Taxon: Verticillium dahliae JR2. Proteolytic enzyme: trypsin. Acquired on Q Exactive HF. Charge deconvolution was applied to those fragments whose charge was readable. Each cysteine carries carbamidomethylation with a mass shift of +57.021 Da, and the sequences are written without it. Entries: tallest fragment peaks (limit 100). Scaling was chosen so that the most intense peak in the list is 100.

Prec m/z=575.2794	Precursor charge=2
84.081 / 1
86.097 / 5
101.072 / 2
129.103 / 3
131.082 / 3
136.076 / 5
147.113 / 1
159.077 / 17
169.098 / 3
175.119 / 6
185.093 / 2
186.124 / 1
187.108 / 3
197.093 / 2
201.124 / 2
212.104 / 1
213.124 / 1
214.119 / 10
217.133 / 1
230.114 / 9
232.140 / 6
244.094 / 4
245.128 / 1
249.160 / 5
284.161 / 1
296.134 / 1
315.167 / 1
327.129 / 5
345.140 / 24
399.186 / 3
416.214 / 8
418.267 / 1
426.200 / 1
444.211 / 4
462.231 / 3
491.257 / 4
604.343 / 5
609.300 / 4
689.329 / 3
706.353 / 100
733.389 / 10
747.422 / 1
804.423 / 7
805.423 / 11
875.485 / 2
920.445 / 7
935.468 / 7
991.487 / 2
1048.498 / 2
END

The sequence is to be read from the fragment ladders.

The neutral mass calculated from the precursor m/z 575.2794 and charge 2+ is 1148.544 Da.

With water plus a proton (19.018) as the starting point, the y ladder from the C-terminus reads:
y1 175.119: +156.101 = R
y2 232.140: +57.021 = G
y4 462.231: +230.091 = a gap that could be E + T, or M + V
y5 609.300: +147.069 = F
y6 706.353: +97.053 = P
y7 805.423: +99.070 = V
y8 920.445: +115.022 = D
y9 991.487: +71.042 = A
y10 1048.498: +57.011 = G
Last y ion to whole peptide (MH+): 101.05 = T

The b series is read from the N-terminus and starts from a proton (1.007):
b2 159.077: +158.070 = a gap that could be A + S, or G + T
b3 230.114: +71.037 = A
b4 345.140: +115.026 = D
b5 444.211: +99.071 = V

Reading, N- to C-terminus: TGADVPF[230.091 Da]GR (unresolved stretches are given as masses).

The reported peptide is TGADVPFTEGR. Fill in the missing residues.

230.091 Da is TE, whose residues add up to 230.090.
Peptide mass: 1148.546 Da (calculated).

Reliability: 99%
Fragment annotation:
- a2, 131.082
- b2, 159.077
- y1, 175.119
- b3-H2O, 212.104
- internal PF-CO, 217.133
- b3, 230.114
- y2, 232.140
- internal GAD, 244.094
- internal PF, 245.128
- b4-H2O, 327.129
- b4, 345.140
- a5, 416.214
- b5-H2O, 426.200
- b5, 444.211
- y4, 462.231
- y5, 609.300
- y6-NH3, 689.329
- y6, 706.353
- y7, 805.423
- y8, 920.445
- y9, 991.487
- y10, 1048.498